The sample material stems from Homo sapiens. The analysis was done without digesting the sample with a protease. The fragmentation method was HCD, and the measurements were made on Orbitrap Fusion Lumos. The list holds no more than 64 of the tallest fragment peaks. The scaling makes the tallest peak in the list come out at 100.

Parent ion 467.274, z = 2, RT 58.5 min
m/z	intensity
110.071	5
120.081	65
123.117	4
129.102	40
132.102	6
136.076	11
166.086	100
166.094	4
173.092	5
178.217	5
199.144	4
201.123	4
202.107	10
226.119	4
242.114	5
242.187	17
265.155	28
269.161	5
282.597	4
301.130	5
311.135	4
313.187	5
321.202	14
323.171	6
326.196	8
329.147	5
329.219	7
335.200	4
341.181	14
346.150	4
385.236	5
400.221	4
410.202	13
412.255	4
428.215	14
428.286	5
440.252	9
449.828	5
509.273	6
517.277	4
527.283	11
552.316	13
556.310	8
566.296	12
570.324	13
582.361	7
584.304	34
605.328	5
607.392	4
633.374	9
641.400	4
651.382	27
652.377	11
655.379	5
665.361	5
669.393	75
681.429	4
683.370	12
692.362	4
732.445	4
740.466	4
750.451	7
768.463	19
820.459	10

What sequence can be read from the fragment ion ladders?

In neutral form, the 2+ precursor at m/z 467.274 has a mass of 932.533 Da.

With water plus a proton (19.018) as the starting point, the y ladder from the C-terminus reads:
y1 166.086: +147.068 = F
y2 265.155: +99.069 = V
y? 605.328: +340.173 = a stretch of undetermined residues
y? 692.362: +87.034 = S
y? 820.459: +128.097 = K
Taking the last y ion from MH+ leaves 113.08 = L/I

b ions read from the N-terminal end; the starting point is a proton (1.007):
b2 242.187: +241.180 = a gap that could be K + L/I
b3 329.219: +87.032 = S
b? 570.324: +241.105 = a stretch of undetermined residues
b? 669.393: +99.069 = V
b? 768.463: +99.070 = V
The gap from the last b ion to the whole peptide (MH+, less water) is 147.07, which corresponds to F

Together the steps give LKS(241.105 Da)VVF, with each open stretch written as its mass. Leu and Ile weigh the same, so both are written L.

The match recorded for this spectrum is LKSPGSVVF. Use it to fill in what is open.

241.105 Da is PGS, whose residues add up to 241.106.
The whole peptide comes to 932.533 Da, against 932.533 measured.

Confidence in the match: 99%
Peaks accounted for:
  166.086 y1
  669.393 b7
  120.081 imm. F
  265.155 y2
  651.382 b7-H2O
  768.463 b8
  242.187 b2
  341.181 int. PGSV
  570.324 b6
  552.316 b6-H2O
  820.459 y8
  440.252 int. PGSVV
  326.196 b7-H2O++
  329.219 b3
  750.451 b8-H2O
  605.328 y6
  313.187 int. KSP
  329.147 int. SPGS
  242.114 int. SPG
  335.200 b7++
  692.362 y7
  199.144 int. VV
  740.466 a8
  641.400 a7